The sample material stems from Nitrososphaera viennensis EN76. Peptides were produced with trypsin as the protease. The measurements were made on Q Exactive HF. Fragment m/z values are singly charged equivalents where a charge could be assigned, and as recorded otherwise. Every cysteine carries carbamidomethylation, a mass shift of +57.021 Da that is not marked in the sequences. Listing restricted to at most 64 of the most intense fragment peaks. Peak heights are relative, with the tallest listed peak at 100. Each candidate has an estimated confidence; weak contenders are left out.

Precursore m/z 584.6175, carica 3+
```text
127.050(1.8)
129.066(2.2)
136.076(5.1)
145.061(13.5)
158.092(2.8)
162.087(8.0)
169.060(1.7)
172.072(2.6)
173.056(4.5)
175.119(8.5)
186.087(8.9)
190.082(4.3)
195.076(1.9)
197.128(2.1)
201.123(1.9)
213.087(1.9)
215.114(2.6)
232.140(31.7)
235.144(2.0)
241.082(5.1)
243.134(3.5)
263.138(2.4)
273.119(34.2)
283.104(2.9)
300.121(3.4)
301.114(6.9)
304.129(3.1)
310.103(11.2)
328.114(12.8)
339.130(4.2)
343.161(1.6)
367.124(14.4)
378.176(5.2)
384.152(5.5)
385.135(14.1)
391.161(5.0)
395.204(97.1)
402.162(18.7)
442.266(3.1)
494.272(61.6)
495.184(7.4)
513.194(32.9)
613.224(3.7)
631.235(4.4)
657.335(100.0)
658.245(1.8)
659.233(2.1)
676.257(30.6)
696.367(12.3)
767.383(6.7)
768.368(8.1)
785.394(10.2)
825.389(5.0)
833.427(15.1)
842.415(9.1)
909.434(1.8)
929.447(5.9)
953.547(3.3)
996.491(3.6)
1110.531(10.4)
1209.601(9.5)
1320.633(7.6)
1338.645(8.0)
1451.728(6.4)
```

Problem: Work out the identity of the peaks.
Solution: 136.076 immonium Y | 145.061 a2 | 158.092 y1-17 | 173.056 b2 | 175.119 y1 | 273.119 a3 | 283.104 b3-18 | 301.114 b3 | 343.161 internal EVN | 395.204 internal HLGS | 696.367 y6 | 833.427 y7 | 996.491 y8 | 1110.531 y9 | 1209.601 y10 | 1320.633 y11-18 | 1338.645 y11 | 1451.728 y12

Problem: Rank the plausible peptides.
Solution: DGQIEVNYHLGSYTR
ID confidence: 99%

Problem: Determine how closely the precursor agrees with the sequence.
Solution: The computed m/z is 584.6164; the error is therefore +1.8 ppm.

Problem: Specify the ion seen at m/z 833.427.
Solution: It is y7 at m/z 833.427: the last 7 residues (HLGSYTR), charge 1+.

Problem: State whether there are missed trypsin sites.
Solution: None present.

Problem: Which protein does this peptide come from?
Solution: NADH-quinone oxidoreductase subunit C (nuoC, A0A060HQG4), residues 133 to 147.